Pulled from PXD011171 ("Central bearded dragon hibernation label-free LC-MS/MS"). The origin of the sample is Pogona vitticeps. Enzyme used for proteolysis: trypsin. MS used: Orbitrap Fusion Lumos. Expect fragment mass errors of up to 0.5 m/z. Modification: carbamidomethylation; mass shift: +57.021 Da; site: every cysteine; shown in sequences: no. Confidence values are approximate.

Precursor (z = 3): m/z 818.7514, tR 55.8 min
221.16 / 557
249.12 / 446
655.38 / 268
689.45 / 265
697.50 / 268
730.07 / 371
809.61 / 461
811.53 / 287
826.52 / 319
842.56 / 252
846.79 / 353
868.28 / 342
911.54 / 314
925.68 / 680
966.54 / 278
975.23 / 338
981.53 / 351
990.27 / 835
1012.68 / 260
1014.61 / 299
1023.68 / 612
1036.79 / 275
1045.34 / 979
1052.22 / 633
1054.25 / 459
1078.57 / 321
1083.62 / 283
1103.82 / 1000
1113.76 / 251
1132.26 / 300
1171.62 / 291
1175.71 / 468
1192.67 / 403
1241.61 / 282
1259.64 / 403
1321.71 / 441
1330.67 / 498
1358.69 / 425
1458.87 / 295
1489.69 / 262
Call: TFVQEDIYHEFVEKSVERAK, 99%
Modifications: none
Formula: C111H168N28O35
Mass error: +3.9 ppm
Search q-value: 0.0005
Taxon: Pogona vitticeps
Measured neutral mass: 2453.232 Da
Order not fixed by the main ion series: T1-F2, F11-K14, S15-K20
Peak labels:
| m/z | ion |
|---|---|
| 221.16 | a2+ |
| 249.12 | b2+ |
| 689.45 | y6+ |
| 730.07 | y12++ |
| 811.53 | y13++ |
| 868.28 | y14++ |
| 925.68 | y15++ |
| 990.27 | y16++ |
| 1045.34 | y9+ or y17-H2O++ |
| 1054.25 | y17++ |
| 1103.82 | y18++ |
| 1192.67 | y10+ |
| 1321.71 | y11+ |
| 1458.87 | y12+ |